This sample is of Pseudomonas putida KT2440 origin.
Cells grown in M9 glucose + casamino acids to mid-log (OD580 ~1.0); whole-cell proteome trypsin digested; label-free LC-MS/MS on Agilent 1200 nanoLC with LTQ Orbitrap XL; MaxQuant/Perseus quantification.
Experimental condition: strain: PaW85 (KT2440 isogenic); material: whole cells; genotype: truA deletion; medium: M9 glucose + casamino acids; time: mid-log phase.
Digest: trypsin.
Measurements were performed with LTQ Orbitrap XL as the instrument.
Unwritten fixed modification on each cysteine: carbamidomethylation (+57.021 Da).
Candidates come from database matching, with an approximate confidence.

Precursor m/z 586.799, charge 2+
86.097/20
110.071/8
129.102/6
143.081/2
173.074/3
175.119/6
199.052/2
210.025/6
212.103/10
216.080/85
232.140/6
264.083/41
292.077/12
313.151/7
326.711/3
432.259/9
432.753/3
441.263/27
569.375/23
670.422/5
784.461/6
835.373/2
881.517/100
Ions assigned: 86.097 is imm(L/I), 175.119 is y1, 212.103 is internal PN, 264.083 is a2, 292.077 is b2, 313.151 is internal PNT, 326.711 is y6-H2O^2+, 432.259 is y8-H2O^2+, 432.753 is y8-NH3^2+, 441.263 is y8^2+, 569.375 is y5, 670.422 is y6, 784.461 is y7, 881.517 is y8
Proposed peptide: CMPNTPALLR
Probability: 99%
Competing matches: none
Modifications: only the fixed ones | Chemical formula: C49H85N15O14S2 | Calculated monoisotopic mass: 1171.5842 Da | Intensity explained: 70% | Backbone bonds with an ion: 5 of 9 | Protein: Pyrroline-5-carboxylate reductase (proI, Q88CT5) | Residues: 117-126 | Observed mass: 1171.583 Da | Order taken from the database: C1-M2, P6-L9